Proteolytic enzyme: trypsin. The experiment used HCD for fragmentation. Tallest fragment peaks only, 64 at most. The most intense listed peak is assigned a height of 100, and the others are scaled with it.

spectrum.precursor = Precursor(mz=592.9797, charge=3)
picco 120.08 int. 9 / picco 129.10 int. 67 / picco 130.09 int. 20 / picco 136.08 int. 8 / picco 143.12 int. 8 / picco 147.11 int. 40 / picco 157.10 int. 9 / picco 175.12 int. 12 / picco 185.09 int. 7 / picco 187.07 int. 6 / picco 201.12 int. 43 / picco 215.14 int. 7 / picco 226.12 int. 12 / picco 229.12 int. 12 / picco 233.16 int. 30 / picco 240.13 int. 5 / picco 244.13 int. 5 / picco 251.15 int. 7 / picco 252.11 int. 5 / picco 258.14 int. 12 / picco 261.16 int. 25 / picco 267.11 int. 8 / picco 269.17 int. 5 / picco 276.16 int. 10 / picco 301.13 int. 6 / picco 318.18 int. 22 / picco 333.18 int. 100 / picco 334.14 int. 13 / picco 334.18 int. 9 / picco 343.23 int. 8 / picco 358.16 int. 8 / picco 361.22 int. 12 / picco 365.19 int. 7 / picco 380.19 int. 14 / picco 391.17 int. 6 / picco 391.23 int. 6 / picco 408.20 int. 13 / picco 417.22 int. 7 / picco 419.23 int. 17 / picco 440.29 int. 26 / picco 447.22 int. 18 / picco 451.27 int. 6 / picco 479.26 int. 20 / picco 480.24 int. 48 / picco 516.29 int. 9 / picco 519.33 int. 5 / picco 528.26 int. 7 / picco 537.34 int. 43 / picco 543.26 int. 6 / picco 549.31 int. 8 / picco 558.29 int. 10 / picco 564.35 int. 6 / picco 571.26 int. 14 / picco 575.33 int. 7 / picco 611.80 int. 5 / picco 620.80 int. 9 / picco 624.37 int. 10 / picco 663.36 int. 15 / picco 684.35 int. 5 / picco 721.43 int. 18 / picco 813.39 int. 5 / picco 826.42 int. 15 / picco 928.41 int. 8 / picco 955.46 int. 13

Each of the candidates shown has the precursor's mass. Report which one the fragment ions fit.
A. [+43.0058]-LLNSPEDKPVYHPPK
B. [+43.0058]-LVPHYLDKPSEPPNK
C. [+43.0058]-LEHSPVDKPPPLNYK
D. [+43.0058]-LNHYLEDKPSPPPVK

Candidate D.

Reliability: near certain, 99%
Labelled peaks: a1+ 129.10 | y1-NH3+ 130.09 | immonium Y 136.08 | y1+ 147.11 | b1+ 157.10 | y5++ 269.17 | y3+ 343.23 | internal LED 358.16 | y7++ 361.22 | b3-NH3+ 391.17 | internal PPPV 391.23 | b3+ 408.20 | y4+ 440.29 | internal NHYL 528.26 | y5+ 537.34 | a4+ 543.26 | b4+ 571.26 | b10-H2O++ 611.80 | b10++ 620.80 | y6+ 624.37 | b5+ 684.35 | y7+ 721.43 | b6+ 813.39 | b7+ 928.41